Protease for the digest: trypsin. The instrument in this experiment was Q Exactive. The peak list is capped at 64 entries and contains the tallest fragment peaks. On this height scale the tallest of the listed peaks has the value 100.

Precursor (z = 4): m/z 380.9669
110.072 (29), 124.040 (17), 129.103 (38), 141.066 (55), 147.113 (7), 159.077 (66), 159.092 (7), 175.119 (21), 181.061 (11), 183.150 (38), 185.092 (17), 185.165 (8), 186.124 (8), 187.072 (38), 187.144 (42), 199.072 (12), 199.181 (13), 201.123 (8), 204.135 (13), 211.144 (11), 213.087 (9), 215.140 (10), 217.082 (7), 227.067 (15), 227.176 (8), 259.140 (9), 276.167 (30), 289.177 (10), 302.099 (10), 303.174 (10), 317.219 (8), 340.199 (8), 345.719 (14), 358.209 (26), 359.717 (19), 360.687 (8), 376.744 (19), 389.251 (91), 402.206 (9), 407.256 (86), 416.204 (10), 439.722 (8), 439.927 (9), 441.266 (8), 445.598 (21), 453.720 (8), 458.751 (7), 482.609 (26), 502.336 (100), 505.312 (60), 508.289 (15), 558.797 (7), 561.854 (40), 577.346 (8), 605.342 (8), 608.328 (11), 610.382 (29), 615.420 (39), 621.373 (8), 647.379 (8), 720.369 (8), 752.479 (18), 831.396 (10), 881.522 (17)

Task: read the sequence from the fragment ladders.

Since the precursor at m/z 380.9669 has charge 4+, its neutral mass is 1519.838 Da.

The y ladder begins at 19.018 (water plus a proton) and is read from the C-terminus:
y1 175.119: +156.101 = R
y2 276.167: +101.048 = T
y3 389.251: +113.084 = L/I
y4 502.336: +113.085 = L/I
y5 615.420: +113.084 = L/I
y6 752.479: +137.059 = H
y7 881.522: +129.043 = E
From the last y ion up to MH+: 639.32 = a gap, not read here

The b ions, taken from the N-terminus, build up from a proton (1.007):
b 187.072: +186.065 = a mass that would fit W, or A + D, or E + G
b 302.099: +115.027 = D

From b 302.099, y 881.522 and the neutral mass: 338.23 = a gap, not read here

These steps get as far as (186.065 Da)D(338.23 Da)EHLLLTR, leaving the gaps open. Leu and Ile weigh the same, so both are written L.

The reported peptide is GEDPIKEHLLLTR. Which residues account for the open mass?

The gap of 186.065 is GE, calculated 186.064.
The gap of 338.23 is PIK, calculated 338.232.
Whole peptide: calculated 1519.836 Da, measured 1519.838.

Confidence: 0.99
Labelled peaks:
- y4, 502.336
- y3, 389.251
- y10(3+), 407.256
- a2, 159.077
- y8(2+), 505.312
- internal LT-CO, 187.144
- y9(2+), 561.854
- y5, 615.420
- b2, 187.072
- internal PI-CO, 183.150
- y2, 276.167
- imm. H, 110.072
- y10(2+), 610.382
- y1, 175.119
- y11(3+), 445.598
- y6(2+), 376.744
- y6, 752.479
- y7, 881.522
- internal DP-CO, 185.092
- internal IKEH, 508.289
- internal LL-CO, 199.181
- internal PI, 211.144
- internal LT, 215.140
- b3, 302.099
- y2-NH3, 259.140
- internal DP, 213.087
- b8(2+), 453.720
- y3-H2O(2+), 186.124
- y7(2+), 441.266
- internal LL, 227.176
- internal PIKEH, 605.342